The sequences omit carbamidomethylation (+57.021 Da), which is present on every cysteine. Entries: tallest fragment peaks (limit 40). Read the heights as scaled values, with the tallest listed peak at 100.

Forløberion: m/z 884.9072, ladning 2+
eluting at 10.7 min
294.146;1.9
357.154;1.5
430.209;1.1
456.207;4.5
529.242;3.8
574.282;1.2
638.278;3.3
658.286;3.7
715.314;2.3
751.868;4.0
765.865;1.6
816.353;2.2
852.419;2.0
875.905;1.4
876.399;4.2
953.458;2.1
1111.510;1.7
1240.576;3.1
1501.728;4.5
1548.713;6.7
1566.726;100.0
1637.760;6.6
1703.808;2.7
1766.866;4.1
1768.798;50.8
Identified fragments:
* 294.146 = y2
* 638.278 = y5
* 852.419 = y7
* 953.458 = y8
* 1111.510 = y10
* 1240.576 = y11
* 1566.726 = y15
* 1637.760 = y16
* 357.154 = b4
* 529.242 = b6
* 658.286 = b7
* 715.314 = b8
* 816.353 = b9
* 574.282 = y5-CH4SO
* 1548.713 = y15-H2O
* 875.905 = p-H2O^2+
* 876.399 = p-NH3^2+
* 1768.798 = p
* 456.207 = internal-PGTAE
Candidate sequences:
1. MAPGTAEGTTTITQDM(+15.99)K | very strong
Modifications: oxidation on M16 | Formula: C71H121N19O29S2 | Share of listed intensity explained: 92% | Backbone bonds with an ion: 10 of 16 | Protein: Outer membrane autotransporter barrel domain protein (Amuc_0687, B2UPY9) | Protein positions: 641-657 | Taxon: Akkermansia muciniphila | Observed mass: 1767.800 Da | Peptide ends: one end was not made by the enzyme | Stretches of unproven order: P3-G4, T5-A6, T11-I12, T13-D15, M16-K17

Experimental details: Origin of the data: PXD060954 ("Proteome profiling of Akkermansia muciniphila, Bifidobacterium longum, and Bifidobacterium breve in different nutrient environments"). Organism: Akkermansia muciniphila ATCC BAA-835. Conditions of this sample: strain: ATCC BAA-835; treatment: monoculture; medium: BHI base medium; material: cell pellet; time: 24 h. Proteins were digested with trypsin. MS instrument: timsTOF Pro.